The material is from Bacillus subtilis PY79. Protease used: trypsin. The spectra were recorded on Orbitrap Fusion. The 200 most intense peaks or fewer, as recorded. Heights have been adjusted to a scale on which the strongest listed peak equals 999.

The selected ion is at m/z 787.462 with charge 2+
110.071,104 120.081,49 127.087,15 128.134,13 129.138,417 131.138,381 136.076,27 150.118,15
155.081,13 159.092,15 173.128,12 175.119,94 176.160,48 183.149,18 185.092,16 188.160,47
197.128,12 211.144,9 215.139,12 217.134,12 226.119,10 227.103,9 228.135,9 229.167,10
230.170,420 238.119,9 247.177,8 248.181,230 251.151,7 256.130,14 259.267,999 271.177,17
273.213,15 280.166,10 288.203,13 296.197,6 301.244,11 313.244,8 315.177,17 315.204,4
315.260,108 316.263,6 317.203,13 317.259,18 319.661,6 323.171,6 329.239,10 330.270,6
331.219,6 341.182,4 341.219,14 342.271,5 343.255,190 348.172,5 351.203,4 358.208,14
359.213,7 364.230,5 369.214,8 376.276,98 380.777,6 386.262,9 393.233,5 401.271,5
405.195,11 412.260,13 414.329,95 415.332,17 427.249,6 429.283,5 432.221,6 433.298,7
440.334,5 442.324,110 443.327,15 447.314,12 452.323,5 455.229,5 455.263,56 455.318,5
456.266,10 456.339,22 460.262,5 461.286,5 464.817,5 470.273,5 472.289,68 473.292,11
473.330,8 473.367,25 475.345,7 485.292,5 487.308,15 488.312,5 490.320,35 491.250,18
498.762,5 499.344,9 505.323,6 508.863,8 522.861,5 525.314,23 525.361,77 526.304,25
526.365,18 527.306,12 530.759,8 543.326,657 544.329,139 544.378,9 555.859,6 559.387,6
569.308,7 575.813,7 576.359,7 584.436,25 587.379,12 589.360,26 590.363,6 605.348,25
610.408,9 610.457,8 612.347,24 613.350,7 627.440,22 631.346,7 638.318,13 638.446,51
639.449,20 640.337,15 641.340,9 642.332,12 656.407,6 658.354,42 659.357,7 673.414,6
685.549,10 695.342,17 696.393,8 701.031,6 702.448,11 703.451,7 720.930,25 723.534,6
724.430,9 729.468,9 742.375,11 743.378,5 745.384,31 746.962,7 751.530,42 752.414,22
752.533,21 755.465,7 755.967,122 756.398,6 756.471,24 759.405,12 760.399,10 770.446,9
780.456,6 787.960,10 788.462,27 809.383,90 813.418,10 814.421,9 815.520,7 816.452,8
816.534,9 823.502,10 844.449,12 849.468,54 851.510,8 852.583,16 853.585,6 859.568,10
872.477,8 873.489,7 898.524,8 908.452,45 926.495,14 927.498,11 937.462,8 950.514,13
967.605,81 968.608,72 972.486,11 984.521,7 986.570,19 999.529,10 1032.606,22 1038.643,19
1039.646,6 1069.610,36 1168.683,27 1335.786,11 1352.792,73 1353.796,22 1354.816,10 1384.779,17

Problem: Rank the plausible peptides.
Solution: [TMT6plex]-LVM[Oxidation]LLTN[Deamidated]APSIR - 99%

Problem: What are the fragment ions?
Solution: reporter at 128.134, reporter at 129.138, reporter at 131.138, y1 at 175.119, tag ion at 230.170, APS-H2O internal at 238.119, APS internal at 256.130, y2-NH3 at 271.177, y2 at 288.203, a1 at 315.260, a1 iso1 at 316.263, b1 at 343.255, y3-NH3 at 358.208, y3-NH3 iso1 at 359.213, APSI internal at 369.214, a2 at 414.329, a2 iso1 at 415.332, b2 at 442.324, b2 iso1 at 443.327, y4-NH3 at 455.263, y4-NH3 iso1 at 456.266, y4 at 472.289, y4 iso1 at 473.292, y5-H2O at 525.314, b3-CH4SO at 525.361, y5-NH3 at 526.304, b3-CH4SO iso1 at 526.365, y5-NH3 iso1 at 527.306, y5 at 543.326, y5 iso1 at 544.329, b3 at 589.360, b3 iso1 at 590.363, b4-CH4SO at 638.446, b4-CH4SO iso1 at 639.449, y6-H2O at 640.337, y6-H2O iso1 at 641.340, y6 at 658.354, y6 iso1 at 659.357, b4 at 702.448, b4 iso1 at 703.451, y7-NH3 at 742.375, y7-NH3 iso1 at 743.378, b5-CH4SO at 751.530, b5-CH4SO iso1 at 752.533, parent-CH4SO++ at 755.465, y7 at 759.405, b6-CH4SO at 852.583, b6-CH4SO iso1 at 853.585, b7-CH4SO at 967.605, b7-CH4SO iso1 at 968.608, b8-CH4SO at 1038.643, b8-CH4SO iso1 at 1039.646

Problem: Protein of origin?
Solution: Lysine--tRNA ligase (lysS, P37477), residues 477 to 488.